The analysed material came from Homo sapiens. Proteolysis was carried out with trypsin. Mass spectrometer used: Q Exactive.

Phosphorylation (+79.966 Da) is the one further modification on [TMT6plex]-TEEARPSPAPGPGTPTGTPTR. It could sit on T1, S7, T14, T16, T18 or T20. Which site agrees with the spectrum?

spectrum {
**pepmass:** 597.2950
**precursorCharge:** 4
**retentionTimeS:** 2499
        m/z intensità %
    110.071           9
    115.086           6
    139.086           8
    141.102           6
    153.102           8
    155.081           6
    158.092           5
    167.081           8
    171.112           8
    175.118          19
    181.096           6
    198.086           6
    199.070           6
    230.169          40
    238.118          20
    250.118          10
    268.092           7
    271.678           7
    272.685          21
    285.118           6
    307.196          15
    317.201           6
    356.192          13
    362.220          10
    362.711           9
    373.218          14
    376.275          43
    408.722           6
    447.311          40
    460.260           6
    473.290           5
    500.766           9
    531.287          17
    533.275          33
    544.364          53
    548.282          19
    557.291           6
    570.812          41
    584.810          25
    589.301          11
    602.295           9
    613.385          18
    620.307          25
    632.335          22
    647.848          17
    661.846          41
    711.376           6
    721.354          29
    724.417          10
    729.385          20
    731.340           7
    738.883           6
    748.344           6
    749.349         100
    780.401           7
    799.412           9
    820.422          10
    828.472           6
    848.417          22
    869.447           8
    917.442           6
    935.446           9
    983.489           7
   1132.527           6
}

Fits T14, not T16: y6 at 632.335 and y7 at 729.385. Supporting ion data: y5 at 531.287, y6 at 632.335 and y7 at 729.385. Fit: T14, not T18. The observation of y5 at 531.287, y6 at 632.335 and y7 at 729.385 is consistent with T14 and inconsistent with T20. Site assignment: T14 ([TMT6plex]-TEEARPSPAPGPGT[Phospho]PTGTPTR).

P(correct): 99%
Interpreted peaks:
mz,ion
661.846,b11++
230.169,cleaved tag
584.810,b9++
632.335,y6
729.385,y7
175.118,y1
531.287,y5
373.218,y3
356.192,y3-NH3
589.301,b3
500.766,b7++
799.412,b5-NH3
869.447,y9-H3PO4
983.489,b7-NH3
780.401,b14-H3PO4++
408.722,b5++
738.883,b13++
711.376,y7-H2O
460.260,b2
158.092,y1-NH3